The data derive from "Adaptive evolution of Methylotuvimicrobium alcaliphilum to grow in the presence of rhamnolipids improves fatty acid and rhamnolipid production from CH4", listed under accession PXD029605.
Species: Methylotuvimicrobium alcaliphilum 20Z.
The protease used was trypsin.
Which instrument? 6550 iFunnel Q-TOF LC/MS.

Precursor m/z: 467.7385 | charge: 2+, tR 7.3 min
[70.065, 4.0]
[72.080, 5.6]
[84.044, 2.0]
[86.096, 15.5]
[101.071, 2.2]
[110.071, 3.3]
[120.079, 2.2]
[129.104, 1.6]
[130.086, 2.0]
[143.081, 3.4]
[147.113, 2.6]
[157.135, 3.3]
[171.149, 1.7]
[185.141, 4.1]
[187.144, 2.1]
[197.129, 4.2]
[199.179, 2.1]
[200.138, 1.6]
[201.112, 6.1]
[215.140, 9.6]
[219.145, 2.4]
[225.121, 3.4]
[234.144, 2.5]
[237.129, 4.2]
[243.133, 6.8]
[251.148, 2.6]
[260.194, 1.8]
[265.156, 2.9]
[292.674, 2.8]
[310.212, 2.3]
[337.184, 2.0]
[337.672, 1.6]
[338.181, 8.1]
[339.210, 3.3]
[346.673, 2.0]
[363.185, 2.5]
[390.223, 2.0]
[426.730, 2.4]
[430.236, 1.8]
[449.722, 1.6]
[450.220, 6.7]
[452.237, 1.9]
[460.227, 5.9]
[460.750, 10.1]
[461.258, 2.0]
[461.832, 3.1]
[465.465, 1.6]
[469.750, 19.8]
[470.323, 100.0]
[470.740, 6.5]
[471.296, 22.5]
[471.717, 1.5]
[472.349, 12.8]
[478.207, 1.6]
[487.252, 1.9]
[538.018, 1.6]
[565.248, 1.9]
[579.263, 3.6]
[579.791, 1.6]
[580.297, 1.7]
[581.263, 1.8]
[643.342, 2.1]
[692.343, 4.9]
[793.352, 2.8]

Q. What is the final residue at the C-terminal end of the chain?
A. Lysine (K)

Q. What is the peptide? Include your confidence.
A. ELLESESK
Certainty: 99%

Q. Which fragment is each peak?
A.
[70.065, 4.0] ?
[72.080, 5.6] ?
[84.044, 2.0] immonium E-H2O
[86.096, 15.5] immonium L/I
[101.071, 2.2] ?
[110.071, 3.3] ?
[120.079, 2.2] ?
[129.104, 1.6] ?
[130.086, 2.0] y1-NH3
[143.081, 3.4] ?
[147.113, 2.6] y1
[157.135, 3.3] ?
[171.149, 1.7] ?
[185.141, 4.1] ?
[187.144, 2.1] ?
[197.129, 4.2] ?
[199.179, 2.1] ?
[200.138, 1.6] ?
[201.112, 6.1] ?
[215.140, 9.6] a2
[219.145, 2.4] ?
[225.121, 3.4] b2-H2O
[234.144, 2.5] y2
[237.129, 4.2] ?
[243.133, 6.8] b2
[251.148, 2.6] ?
[260.194, 1.8] ?
[265.156, 2.9] ?
[292.674, 2.8] ?
[310.212, 2.3] ?
[337.184, 2.0] ?
[337.672, 1.6] y6-H2O++
[338.181, 8.1] ?
[339.210, 3.3] ?
[346.673, 2.0] y6++
[363.185, 2.5] y3
[390.223, 2.0] ?
[426.730, 2.4] ?
[430.236, 1.8] ?
[449.722, 1.6] ?
[450.220, 6.7] y4
[452.237, 1.9] ?
[460.227, 5.9] ?
[460.750, 10.1] ?
[461.258, 2.0] ?
[461.832, 3.1] ?
[465.465, 1.6] ?
[469.750, 19.8] ?
[470.323, 100.0] ?
[470.740, 6.5] ?
[471.296, 22.5] ?
[471.717, 1.5] ?
[472.349, 12.8] ?
[478.207, 1.6] ?
[487.252, 1.9] ?
[538.018, 1.6] ?
[565.248, 1.9] ?
[579.263, 3.6] y5
[579.791, 1.6] ?
[580.297, 1.7] ?
[581.263, 1.8] ?
[643.342, 2.1] ?
[692.343, 4.9] y6
[793.352, 2.8] ?

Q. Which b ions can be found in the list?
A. b2.

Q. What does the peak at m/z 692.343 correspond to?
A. What appears at m/z 692.343 is y6, namely the last 6 residues (LESESK), charge 1+.